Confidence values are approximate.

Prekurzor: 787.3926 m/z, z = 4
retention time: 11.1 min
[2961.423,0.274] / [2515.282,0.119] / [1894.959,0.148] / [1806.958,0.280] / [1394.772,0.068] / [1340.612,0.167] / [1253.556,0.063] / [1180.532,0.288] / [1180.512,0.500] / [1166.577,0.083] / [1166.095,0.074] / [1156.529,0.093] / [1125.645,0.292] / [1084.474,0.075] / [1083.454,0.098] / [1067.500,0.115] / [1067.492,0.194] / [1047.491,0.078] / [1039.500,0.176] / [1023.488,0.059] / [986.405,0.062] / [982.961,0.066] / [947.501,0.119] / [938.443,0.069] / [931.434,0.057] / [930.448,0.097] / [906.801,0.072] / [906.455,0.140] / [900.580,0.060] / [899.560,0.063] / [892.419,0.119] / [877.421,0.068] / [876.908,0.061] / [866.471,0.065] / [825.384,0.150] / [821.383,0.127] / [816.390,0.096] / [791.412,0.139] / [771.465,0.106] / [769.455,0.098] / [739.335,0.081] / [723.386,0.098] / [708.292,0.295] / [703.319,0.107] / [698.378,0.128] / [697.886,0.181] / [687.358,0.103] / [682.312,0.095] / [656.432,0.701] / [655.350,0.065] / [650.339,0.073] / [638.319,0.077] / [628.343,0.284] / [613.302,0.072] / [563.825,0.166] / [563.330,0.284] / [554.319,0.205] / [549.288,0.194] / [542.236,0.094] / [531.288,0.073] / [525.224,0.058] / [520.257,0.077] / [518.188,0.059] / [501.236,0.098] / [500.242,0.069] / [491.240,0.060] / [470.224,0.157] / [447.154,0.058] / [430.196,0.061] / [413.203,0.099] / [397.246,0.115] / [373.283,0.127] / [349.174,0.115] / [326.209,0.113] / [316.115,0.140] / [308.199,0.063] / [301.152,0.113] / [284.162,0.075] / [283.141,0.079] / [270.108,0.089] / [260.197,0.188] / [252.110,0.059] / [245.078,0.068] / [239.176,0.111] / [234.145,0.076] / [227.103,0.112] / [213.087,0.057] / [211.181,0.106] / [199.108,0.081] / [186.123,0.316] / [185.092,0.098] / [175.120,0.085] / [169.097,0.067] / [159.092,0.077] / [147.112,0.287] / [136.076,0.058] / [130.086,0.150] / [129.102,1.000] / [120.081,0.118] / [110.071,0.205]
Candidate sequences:
1) GKDEAMAIGGHWSPSLDGPDPEKDPSVLIK [99%]
Formula: C138H216N36O46S
Calculated mass: 3145.5390 Da
Precursor mass error: +0.7 ppm
Explained intensity: 59%
Bonds covered: 20 of 29
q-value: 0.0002
Order not fixed by the main ion series: G1-K2, P14-D17, G18-D20, P21-E22, P25-S26
Peak assignments: 129.102 (y1-H2O), 656.432 (y6), 186.123 (b2), 1125.645 (y10), 147.112 (y1), 563.330 (y10 2+), 1806.958 (y17), 2961.423 (y28), 110.071 (imm. H), 554.319 (y10-H2O 2+), 1067.492 (b11), 260.197 (y2), 697.886 (y13 2+), 1039.500 (a11), 1340.612 (b13), 470.224 (int(DPEK)), 130.086 (y1-NH3), 316.115 (int(DEA)), 906.455 (y26 3+), 373.283 (y3), 2515.282 (y24), 892.419 (b26 3+), 947.501 (y18 2+), 397.246 (int(PSVL)), 301.152 (b3), 227.103 (int(PE)), 703.319 (b7), 771.465 (y7), 413.203 (int(PSLD)), 185.092 (int(SP)), 501.236 (b5), 930.448 (b10), 816.390 (b8), 682.312 (int(PDPEKD)), 270.108 (int(DGP)), 199.108 (int(PE-CO)), 283.141 (b3-H2O), 159.092 (imm. W), 284.162 (int(PSV)), 1166.095 (y22 2+), 1394.772 (y13), 245.078 (int(DE)), 169.097 (b2-NH3), 899.560 (y8), 1253.556 (b12), 430.196 (b4), 876.908 (b17 2+), 252.110 (int(GGH)), 447.154 (int(DEAM)), 213.087 (int(PD))

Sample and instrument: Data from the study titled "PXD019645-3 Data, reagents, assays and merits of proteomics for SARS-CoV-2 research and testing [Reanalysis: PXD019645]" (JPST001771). Sample conditions: material: cells. Enzymatic digestion was performed using trypsin. The mass spectrometer was Orbitrap Fusion Lumos.